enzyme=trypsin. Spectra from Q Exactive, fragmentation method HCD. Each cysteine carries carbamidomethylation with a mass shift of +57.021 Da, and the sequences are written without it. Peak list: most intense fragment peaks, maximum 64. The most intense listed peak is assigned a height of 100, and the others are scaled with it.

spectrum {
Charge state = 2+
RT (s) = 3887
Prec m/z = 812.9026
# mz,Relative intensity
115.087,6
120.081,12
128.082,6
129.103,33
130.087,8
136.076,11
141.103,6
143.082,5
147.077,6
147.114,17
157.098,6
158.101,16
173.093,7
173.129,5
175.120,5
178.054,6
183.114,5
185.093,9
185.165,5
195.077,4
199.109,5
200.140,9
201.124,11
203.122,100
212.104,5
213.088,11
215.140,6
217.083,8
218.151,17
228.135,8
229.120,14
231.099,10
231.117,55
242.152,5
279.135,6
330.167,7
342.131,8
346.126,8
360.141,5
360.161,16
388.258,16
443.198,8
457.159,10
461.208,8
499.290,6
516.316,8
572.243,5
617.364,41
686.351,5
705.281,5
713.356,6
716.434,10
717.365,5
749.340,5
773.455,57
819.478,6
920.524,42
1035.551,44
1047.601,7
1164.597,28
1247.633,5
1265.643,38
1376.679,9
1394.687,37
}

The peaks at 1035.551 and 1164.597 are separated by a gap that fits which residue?
The gap is 129.046, which matches glutamate (E), residue mass 129.043.

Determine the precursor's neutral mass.
Applying (m/z − 1.00728) × 2 yields 1623.791 Da.

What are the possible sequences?
MVETEDFGVTQGLAK
Match probability: 0.99

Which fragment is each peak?
147.11 (y1), 218.15 (y2), 388.26 (y4), 516.32 (y5), 617.36 (y6), 716.43 (y7), 773.46 (y8), 920.52 (y9), 1035.55 (y10), 1164.60 (y11), 1265.64 (y12), 1394.69 (y13), 231.12 (b2), 360.16 (b3), 461.21 (b4), 705.28 (b6), 129.10 (y1-H2O), 130.09 (y1-NH3), 200.14 (y2-H2O), 201.12 (y2-NH3), 499.29 (y5-NH3), 1247.63 (y12-H2O), 1376.68 (y13-H2O), 443.20 (b4-H2O), 572.24 (b5-H2O), 203.12 (a2), 157.10 (internal GV), 213.09 (internal ET-H2O), 229.12 (internal VE), 231.10 (internal ET), 242.15 (internal GLA), 330.17 (internal VET), 342.13 (internal ETE-H2O), 346.13 (internal TED), 360.14 (internal ETE), 120.08 (F immonium)

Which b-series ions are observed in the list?
b2, b3, b4 and b6.

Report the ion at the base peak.
At m/z 203.122: a2, corresponding to the first 2 residues (MV), charge 1+, minus CO.

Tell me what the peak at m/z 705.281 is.
m/z: 705.281 | Ion: b6 | Description: the first 6 residues (MVETED), charge 1+

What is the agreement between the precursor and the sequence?
Since the calculated m/z is 812.8980, the error works out to +5.7 ppm.